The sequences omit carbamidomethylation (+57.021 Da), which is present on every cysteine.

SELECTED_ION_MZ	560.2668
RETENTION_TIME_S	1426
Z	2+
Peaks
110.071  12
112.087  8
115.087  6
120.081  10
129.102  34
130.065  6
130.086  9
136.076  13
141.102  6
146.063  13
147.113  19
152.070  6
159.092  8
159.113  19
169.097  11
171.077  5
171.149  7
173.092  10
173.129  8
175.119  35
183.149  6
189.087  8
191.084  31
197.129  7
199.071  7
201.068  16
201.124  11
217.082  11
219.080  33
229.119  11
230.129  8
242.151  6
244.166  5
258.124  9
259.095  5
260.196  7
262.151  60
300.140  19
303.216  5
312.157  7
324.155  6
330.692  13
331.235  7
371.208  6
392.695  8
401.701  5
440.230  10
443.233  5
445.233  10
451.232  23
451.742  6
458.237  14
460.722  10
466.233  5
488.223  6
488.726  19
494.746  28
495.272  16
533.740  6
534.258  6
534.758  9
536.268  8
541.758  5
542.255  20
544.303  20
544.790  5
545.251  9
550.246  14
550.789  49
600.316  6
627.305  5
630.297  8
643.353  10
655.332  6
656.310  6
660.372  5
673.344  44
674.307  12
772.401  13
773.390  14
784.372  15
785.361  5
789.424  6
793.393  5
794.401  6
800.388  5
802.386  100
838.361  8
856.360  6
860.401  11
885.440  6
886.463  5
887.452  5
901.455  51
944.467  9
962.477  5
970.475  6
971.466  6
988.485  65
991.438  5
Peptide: no confident match

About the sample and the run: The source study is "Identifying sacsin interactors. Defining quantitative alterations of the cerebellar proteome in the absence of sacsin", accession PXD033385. The study covers Homo sapiens and Mus musculus. Recorded for this sample: strain: C57BL/6; material: cerebellum; genotype: wild type; extract: whole tissue lysate (8 M urea); method: Orbitrap Exploris 480. Digestion: trypsin. The peptide ions were fragmented by HCD.